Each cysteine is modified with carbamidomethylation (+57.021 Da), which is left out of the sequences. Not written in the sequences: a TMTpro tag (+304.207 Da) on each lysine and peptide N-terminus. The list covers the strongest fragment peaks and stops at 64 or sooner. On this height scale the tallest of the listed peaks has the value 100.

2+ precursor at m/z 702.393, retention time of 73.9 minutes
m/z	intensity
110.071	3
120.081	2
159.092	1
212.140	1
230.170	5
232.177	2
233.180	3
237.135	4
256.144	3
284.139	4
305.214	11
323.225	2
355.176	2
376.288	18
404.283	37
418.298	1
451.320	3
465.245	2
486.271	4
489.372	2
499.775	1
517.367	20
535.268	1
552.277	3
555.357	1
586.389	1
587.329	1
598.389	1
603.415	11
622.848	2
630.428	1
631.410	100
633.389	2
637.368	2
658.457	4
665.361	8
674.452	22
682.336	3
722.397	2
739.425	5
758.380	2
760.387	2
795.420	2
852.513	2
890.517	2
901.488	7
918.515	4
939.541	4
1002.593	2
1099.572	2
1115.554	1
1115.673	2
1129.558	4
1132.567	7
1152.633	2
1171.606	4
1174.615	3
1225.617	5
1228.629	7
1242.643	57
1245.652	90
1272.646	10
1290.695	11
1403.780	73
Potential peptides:
- CSLPRPWAL [low]
Precursor neutral mass: 1402.771 Da
Identified fragments:
110.071	3	unknown
120.081	2	unknown
159.092	1	imm. W
212.140	1	unknown
230.170	5	unknown
232.177	2	unknown
233.180	3	unknown
237.135	4	unknown
256.144	3	unknown
284.139	4	unknown
305.214	11	whole tag
323.225	2	unknown
355.176	2	unknown
376.288	18	unknown
404.283	37	unknown
418.298	1	unknown
451.320	3	unknown
465.245	2	b1
486.271	4	y4
489.372	2	unknown
499.775	1	b6-NH3++
517.367	20	unknown
535.268	1	unknown
552.277	3	b2
555.357	1	unknown
586.389	1	unknown
587.329	1	unknown
598.389	1	unknown
603.415	11	unknown
622.848	2	unknown
630.428	1	unknown
631.410	100	unknown
633.389	2	unknown
637.368	2	a3
658.457	4	unknown
665.361	8	b3
674.452	22	unknown
682.336	3	unknown
722.397	2	y6-NH3
739.425	5	y6
758.380	2	unknown
760.387	2	unknown
795.420	2	unknown
852.513	2	y7
890.517	2	a5
901.488	7	b5-NH3
918.515	4	b5
939.541	4	y8
1002.593	2	unknown
1099.572	2	unknown
1115.554	1	unknown
1115.673	2	unknown
1129.558	4	unknown
1132.567	7	unknown
1152.633	2	unknown
1171.606	4	unknown
1174.615	3	unknown
1225.617	5	unknown
1228.629	7	unknown
1242.643	57	unknown
1245.652	90	unknown
1272.646	10	unknown
1290.695	11	unknown
1403.780	73	p

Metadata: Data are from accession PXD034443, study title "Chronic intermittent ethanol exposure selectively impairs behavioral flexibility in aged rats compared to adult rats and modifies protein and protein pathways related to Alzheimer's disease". Origin (species): Rattus norvegicus. Digestion enzyme: trypsin. Run on Q Exactive HF.